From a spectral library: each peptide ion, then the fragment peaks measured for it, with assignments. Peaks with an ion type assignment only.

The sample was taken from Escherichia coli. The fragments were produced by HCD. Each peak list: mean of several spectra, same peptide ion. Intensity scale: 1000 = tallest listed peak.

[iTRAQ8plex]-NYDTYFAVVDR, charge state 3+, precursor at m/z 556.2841
136.076   1000 Y immonium, 143.119   43 AV-CO internal, 158.093   74 y1-NH3, 171.113   49 AV internal, 175.120   397 y1,
191.119   58 FA-CO internal, 219.114   97 FA internal, 273.120   88 y2-NH3, 290.148   48 y2, 305.210   71 whole tag,
318.183   35 FAV internal, 372.189   52 y3-NH3, 389.215   119 y3, 419.254   298 b1, 488.285   169 y4,
554.324   44 a2, 559.322   279 y5, 582.318   77 b2, 697.346   198 b3, 706.390   227 y6,
780.383   122 b4-H2O, 798.394   104 b4, 869.456   47 y7, 961.458   46 b5
Certainty: 0.99

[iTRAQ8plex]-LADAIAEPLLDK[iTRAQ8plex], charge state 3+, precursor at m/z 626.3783
102.056   418 E immonium, 305.211   256 whole tag, 418.296   332 b1, 445.286   172 y5 2+, 451.316   1000 y1,
566.344   597 y2, 604.359   751 b3, 679.428   786 y3, 788.485   487 b5, 792.517   181 y4,
859.520   441 b6, 889.571   394 y5, 988.556   407 b7
Certainty: 0.99

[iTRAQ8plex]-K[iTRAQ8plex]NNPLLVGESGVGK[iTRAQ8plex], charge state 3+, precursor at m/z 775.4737
305.211   237 whole tag, 369.259   93 b1 2+, 426.283   92 b2 2+, 451.317   283 y1, 483.303   770 b3 2+,
508.340   420 y2, 531.829   584 b4 2+, 588.372   1000 b5 2+, 607.403   74 y3, 644.914   613 b6 2+,
664.429   117 y4, 694.454   126 b7 2+, 751.464   160 y5, 880.498   74 y6, 937.529   359 y7,
965.604   108 b3, 1036.597   215 y8, 1149.683   85 y9
Certainty: 0.99

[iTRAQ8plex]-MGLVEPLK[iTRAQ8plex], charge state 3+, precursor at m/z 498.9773
102.056   513 E immonium, 104.054   72 M immonium, 183.150   392 PL-CO internal, 211.145   80 PL internal, 229.120   86 VE internal,
305.211   243 whole tag, 331.231   204 y3 2+, 408.258   59 a1, 436.253   317 b1, 451.318   1000 y1,
493.274   933 b2, 564.403   367 y2, 578.364   355 a3, 606.360   949 b3, 661.457   415 y3,
677.433   65 a4, 705.428   315 b4, 772.489   60 y4-H2O, 834.471   169 b5
Certainty: 0.99

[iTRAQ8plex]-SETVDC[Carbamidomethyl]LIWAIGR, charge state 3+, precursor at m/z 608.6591
102.056   96 E immonium, 133.044   264 C(cam) immonium, 158.094   176 y1-NH3, 159.093   506 W immonium, 173.130   71 TV-CO internal,
175.121   344 y1, 201.125   93 TV internal, 215.118   149 y2-NH3, 230.132   68 WA-CO internal, 232.142   254 y2,
258.127   191 WA internal, 276.067   70 DC[Carbamidomethyl] internal, 293.163   89 y5-NH3 2+, 305.212   153 whole tag, 328.200   92 y3-NH3,
345.228   218 y3, 371.211   91 IWA internal, 392.246   143 b1, 416.265   504 y4, 521.290   268 b2,
602.347   1000 y5, 604.331   285 b3-H2O, 622.338   377 b3, 715.432   427 y6, 721.407   171 b4,
828.516   122 y7, 836.435   356 b5, 968.474   95 a6, 996.465   268 b6, 1103.573   101 y9,
1109.552   146 b7
Certainty: 0.99

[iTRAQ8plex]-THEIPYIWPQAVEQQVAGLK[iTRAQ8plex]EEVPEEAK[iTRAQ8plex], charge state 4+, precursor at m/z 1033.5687
101.072   118 Q immonium, 159.092   693 W immonium, 198.125   55 PQ-CO internal, 199.109   99 PE-CO internal, 226.120   443 PQ internal,
227.104   55 PE internal, 233.130   168 PY-CO internal, 259.094   223 EE internal, 261.124   196 PY internal, 297.157   499 PQA internal,
305.210   193 whole tag, 336.684   162 b3 2+, 374.208   107 IPY internal, 393.229   279 b4 2+, 393.725   75 b4 2+ M+1,
396.225   151 PQAV internal, 439.250   56 y5 2+, 441.752   162 b5 2+, 451.319   362 y1, 522.353   134 y2,
523.286   295 b6 2+, 525.265   94 PQAVE internal, 579.831   172 b7 2+, 672.363   427 b3, 721.389   60 b9 2+,
785.445   1000 b4, 877.496   609 y5, 919.020   148 y11 2+, 954.539   168 y12 2+, 955.054   233 y12 2+ M+1,
976.563   101 y6, 1004.078   54 y13 2+, 1045.565   223 b6, 1130.635   104 a7, 1158.649   433 b7,
1344.722   307 b8, 1394.258   84 y20 2+
Certainty: 0.99